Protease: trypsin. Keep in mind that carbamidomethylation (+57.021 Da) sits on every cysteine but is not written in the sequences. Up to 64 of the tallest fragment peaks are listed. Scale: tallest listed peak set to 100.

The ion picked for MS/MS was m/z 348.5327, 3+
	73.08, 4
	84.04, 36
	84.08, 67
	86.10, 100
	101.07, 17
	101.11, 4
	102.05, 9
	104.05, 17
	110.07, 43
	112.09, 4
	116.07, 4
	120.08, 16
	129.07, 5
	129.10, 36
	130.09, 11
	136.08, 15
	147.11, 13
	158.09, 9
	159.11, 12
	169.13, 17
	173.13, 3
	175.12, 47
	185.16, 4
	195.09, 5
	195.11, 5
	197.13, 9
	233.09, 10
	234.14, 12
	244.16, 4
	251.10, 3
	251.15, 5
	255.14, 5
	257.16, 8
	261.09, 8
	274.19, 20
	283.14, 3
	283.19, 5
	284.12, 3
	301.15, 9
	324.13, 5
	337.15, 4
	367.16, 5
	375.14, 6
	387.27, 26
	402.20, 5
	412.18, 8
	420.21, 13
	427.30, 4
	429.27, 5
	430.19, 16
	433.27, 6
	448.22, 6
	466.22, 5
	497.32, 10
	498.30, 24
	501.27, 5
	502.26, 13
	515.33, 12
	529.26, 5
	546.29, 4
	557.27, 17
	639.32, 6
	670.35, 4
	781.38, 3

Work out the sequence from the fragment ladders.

The neutral mass calculated from the precursor m/z 348.5327 and charge 3+ is 1042.576 Da.

Stepping through the y ions from the C-terminus, beginning from water plus a proton (19.018):
y1 175.12: +156.10 = R
y2 274.19: +99.07 = V
y3 387.27: +113.08 = L/I
y4 515.33: +128.06 = Q
Final y -> MH+: 528.25 = residues not identified by this step

b ions read from the N-terminal end; the starting point is a proton (1.007):
b(n) 301.15: +300.14 = residues not identified by this step
b(n) 430.19: +129.04 = E
b(n) 529.26: +99.07 = V

Reading, N- to C-terminus: [gap 300.14]EVQLVR (unresolved stretches are given as masses). L is written for L/I.

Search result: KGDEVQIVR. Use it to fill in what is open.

KGD accounts for the 300.14 gap (calc. 300.143).
Calculated mass 1042.577 Da; observed 1042.576 Da.

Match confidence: 0.99
Fragment assignments:
84.04,E-H2O immonium
84.08,K-NH3 immonium
86.10,L/I immonium
101.07,Q immonium
101.11,a1
102.05,E immonium
112.09,R-NH3 immonium
158.09,y1-NH3
175.12,y1
257.16,y2-NH3
274.19,y2
283.14,b3-H2O
284.12,b3-NH3
301.15,b3
387.27,y3
402.20,a4
412.18,b4-H2O
430.19,b4
497.32,y4-H2O
498.30,y4-NH3
501.27,a5
515.33,y4
529.26,b5